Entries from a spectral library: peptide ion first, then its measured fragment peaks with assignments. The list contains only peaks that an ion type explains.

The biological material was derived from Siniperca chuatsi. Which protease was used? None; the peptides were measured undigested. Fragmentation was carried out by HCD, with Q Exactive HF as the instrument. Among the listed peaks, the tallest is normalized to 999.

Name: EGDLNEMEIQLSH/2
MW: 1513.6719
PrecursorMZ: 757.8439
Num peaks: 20
102.055 336 a1
104.053 162 imm(M)
110.072 999 imm(H)
156.077 626 y1
159.077 123 a2
169.061 121 b2-H2O
187.072 144 b2
225.098 151 y2-H2O
243.109 599 y2
284.088 580 b3-H2O
302.099 573 b3
356.193 380 y3
467.228 242 y4-NH3
512.201 155 b5-NH3
597.338 263 y5
640.255 211 b6-H2O
726.377 247 y6
857.423 335 y7
986.459 197 y8
1100.503 165 y9
Match confidence: secure, 99%

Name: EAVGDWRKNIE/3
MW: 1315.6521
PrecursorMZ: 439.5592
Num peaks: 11
102.055 330 a1
130.050 147 y1-H2O
148.061 320 y1
159.092 225 imm(W)
173.092 269 a2
183.076 268 b2-H2O
261.145 111 y2
423.235 672 y6 2+
480.750 90 y7 2+
509.260 999 y8 2+
558.796 261 y9 2+
Match confidence: secure, 99%

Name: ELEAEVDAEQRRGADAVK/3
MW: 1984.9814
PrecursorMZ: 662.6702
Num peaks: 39
102.055 248 a1
129.066 24 int(GA)
129.102 202 y1-H2O
130.086 194 y1-NH3
147.113 292 y1
201.087 117 int(EA)
215.139 999 a2
225.123 300 b2-H2O
243.134 230 b2
246.181 22 y2
317.218 90 y3
354.166 178 b3-H2O
372.175 41 b3
425.204 62 b4-H2O
500.788 60 y9 2+
538.943 61 y15 3+
554.244 28 b5-H2O
581.957 55 y16 3+
582.295 67 y16 3+ 13C
592.314 35 y11-NH3 2+
600.825 279 y11 2+
619.654 47 y17 3+
656.664 395 parent-H2O 3+
699.357 45 y13-NH3 2+
707.875 241 y13 2+
763.385 69 y14-H2O 2+
772.394 325 y14 2+
798.910 35 y15-H2O 2+
799.395 91 y15-NH3 2+
807.913 615 y15 2+
826.386 182 b15-H2O 2+
835.389 73 b15 2+
861.907 112 b16-H2O 2+
863.428 187 y16-H2O 2+
870.908 41 b16 2+
872.434 742 y16 2+
911.440 125 b17-H2O 2+
920.445 67 b17 2+
928.974 50 y17 2+
Match confidence: secure, 99%

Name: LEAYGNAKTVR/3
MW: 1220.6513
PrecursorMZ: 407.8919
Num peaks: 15
102.055 494 imm(E)
136.076 999 imm(Y)
175.119 212 y1
215.139 543 a2
243.133 202 b2
373.220 268 y7 2+
375.234 126 y3
454.749 352 y8 2+
490.270 314 y9 2+
503.328 153 y4
545.788 137 y10-H2O 2+
574.368 155 y5
728.402 111 y7-NH3
745.434 420 y7
908.492 85 y8
Match confidence: secure, 99%

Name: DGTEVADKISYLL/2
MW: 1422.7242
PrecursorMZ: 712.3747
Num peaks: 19
102.055 311 imm(E)
132.102 196 y1
136.076 999 imm(Y)
245.186 327 y2
256.093 254 b3-H2O
274.103 194 b3
364.188 81 int(ISY)
385.135 290 b4-H2O
403.145 173 b4
428.250 81 int(ADKI)
484.206 116 b5-H2O
502.219 88 b5
911.452 85 b9-H2O
922.528 149 y8
929.456 102 b9
998.474 202 b10-H2O
1016.490 173 b10
1161.535 105 b11-H2O
1179.549 110 b11
Match confidence: secure, 99%

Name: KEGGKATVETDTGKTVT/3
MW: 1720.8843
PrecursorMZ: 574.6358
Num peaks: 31
102.055 256 y1-H2O
120.066 770 y1
201.123 999 y2-H2O
219.133 290 y2
240.134 471 b2-H2O
241.119 176 b2-NH3
287.171 353 a3
314.181 151 int(GGKA)
327.683 238 b7-H2O 2+
377.216 226 b8-H2O 2+
388.218 163 int(TGKT)
487.290 268 y5-H2O
500.282 208 b5
501.270 156 b10 2+
505.302 261 y5
553.307 197 b6-H2O
558.782 224 b11 2+
568.633 151 parent-H2O 3+
571.321 222 b6
606.344 367 y6
672.367 200 b7
701.858 291 b14 2+
703.360 283 y7-H2O
721.368 313 y7
743.387 224 b15-H2O 2+
752.381 196 b15 2+
771.431 224 b8
822.414 332 y8
900.472 180 b9
951.472 266 y9
1274.621 157 b13
Match confidence: secure, 99%